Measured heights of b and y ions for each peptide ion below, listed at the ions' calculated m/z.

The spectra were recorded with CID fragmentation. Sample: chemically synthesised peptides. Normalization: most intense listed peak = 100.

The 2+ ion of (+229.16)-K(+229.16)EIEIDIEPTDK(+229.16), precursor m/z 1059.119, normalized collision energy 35
376.2757 45 y1
491.3027 6 y2
587.4281 14 b1
592.3503 3 y3
593.8578 8 b6^2
650.3998 2 b7^2
689.4031 85 y4
714.9211 9 b8^2
716.4707 22 b2
818.4457 12 y5
829.5547 15 b3
871.4849 11 b11^2
931.5298 66 y6
958.5974 42 b4
1046.5568 7 y7
1071.6814 14 b5
1159.6407 18 y8
1186.7084 100 b6
1288.6833 11 y9
1299.7925 22 b7
1401.7675 12 y10
1428.8350 74 b8
1530.8101 8 y11
1626.9354 2 b10
1741.9624 46 b11

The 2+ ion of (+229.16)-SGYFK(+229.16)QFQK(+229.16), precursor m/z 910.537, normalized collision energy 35
317.2022 9 b1
374.2237 13 b2
376.2757 56 y1
504.3343 41 y2
521.3103 6 b5^2
537.2870 31 b3
568.8632 16 y5^2
585.3396 9 b6^2
642.3975 28 y6^2
651.4027 68 y3
658.8738 16 b7^2
684.3555 30 b4
722.9031 64 b8^2
723.9291 26 y7^2
752.4398 100 y8^2
779.4613 70 y4
1041.6133 75 b5
1136.7192 56 y5
1169.6719 66 b6
1283.7876 33 y6
1316.7404 37 b7
1444.7990 62 b8
1446.8510 16 y7
1503.8724 27 y8

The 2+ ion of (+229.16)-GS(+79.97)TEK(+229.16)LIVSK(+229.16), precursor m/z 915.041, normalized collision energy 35
287.1917 6 b1
376.2757 40 y1
454.1900 9 b2
463.3078 80 y2
521.2728 5 b5^2
555.2377 3 b3
562.3762 82 y3
573.4047 16 y6^2
634.3568 3 b7^2
637.9260 13 y7^2
675.4603 45 y4
683.8910 27 b8^2
684.2803 29 b4
688.4499 19 y8^2
727.4070 38 b9^2
771.9490 21 y9^2
788.5443 100 y5
1041.5382 18 b5
1145.8022 61 y6
1154.6223 28 b6
1267.7063 46 b7
1274.8448 19 y7
1366.7748 44 b8
1375.8925 38 y8
1453.8068 10 b9

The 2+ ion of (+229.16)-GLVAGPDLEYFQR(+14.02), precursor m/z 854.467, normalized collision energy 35
287.1917 22 b1
317.1932 2 y2
400.2757 65 b2
464.2616 3 y3
499.3441 70 b3
569.7800 3 y9^2
570.3813 57 b4
627.4027 65 b5
756.3675 7 y5
839.4824 92 b7
869.4516 100 y6
952.5665 9 b8
984.4785 5 y7
1081.5312 96 y8
1138.5527 100 y9
1209.5898 97 y10
1244.6724 23 b10
1308.6583 41 y11
1391.7408 12 b11
1421.7423 11 y12
1519.7994 18 b12

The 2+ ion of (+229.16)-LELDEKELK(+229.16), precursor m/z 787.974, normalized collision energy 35
343.2543 27 b1
376.2757 33 y1
472.2969 1 b2
489.3598 20 y2
585.3809 32 b3
600.3397 3 b8^2
700.4079 1 b4
746.4974 100 y4
829.4504 92 b5
990.5669 28 y6
1086.5880 19 b7
1199.6721 26 b8
1232.6936 31 y8